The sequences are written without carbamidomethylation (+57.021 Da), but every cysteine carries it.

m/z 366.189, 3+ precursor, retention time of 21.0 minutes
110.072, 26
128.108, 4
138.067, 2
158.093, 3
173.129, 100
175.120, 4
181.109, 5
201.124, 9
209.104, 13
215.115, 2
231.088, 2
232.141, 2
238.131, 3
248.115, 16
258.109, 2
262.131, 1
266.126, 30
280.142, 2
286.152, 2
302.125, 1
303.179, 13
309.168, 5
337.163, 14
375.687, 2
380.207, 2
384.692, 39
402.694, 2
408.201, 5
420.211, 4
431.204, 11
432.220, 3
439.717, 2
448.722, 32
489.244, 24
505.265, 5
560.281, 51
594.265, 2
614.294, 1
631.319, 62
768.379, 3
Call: SLGAHAAGEAGR
Chance of being right: 0.99
Modifications: none | Molecular formula: C44H73N17O16 | Calculated monoisotopic mass: 1095.5421 Da | Intensity explained: 89% | Bonds covered: 11 of 11 | From protein: Pancreatic triacylglycerol lipase (PNLIP, P16233) | Taxon: Homo sapiens
Ions assigned:
a2 173.129
y7 631.319
y6 560.281
y8++ 384.692
y10++ 448.722
int GAH 266.126
Imm-H 110.072
y5 489.244
int GAHA 337.163
y3 303.179
int AH 209.104
b2 201.124
y11++ 505.265
int AH-CO 181.109
y1 175.120
y9++ 420.211
y8 768.379
y4 432.220
y1-NH3 158.093
int AHA 280.142
y3-NH3 286.152
y2 232.141
y10-H2O++ 439.717
y8-H2O++ 375.687
y2-NH3 215.115
int AGE 258.109
y7-NH3 614.294

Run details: Taxonomy: Homo sapiens. Dissociation method: HCD.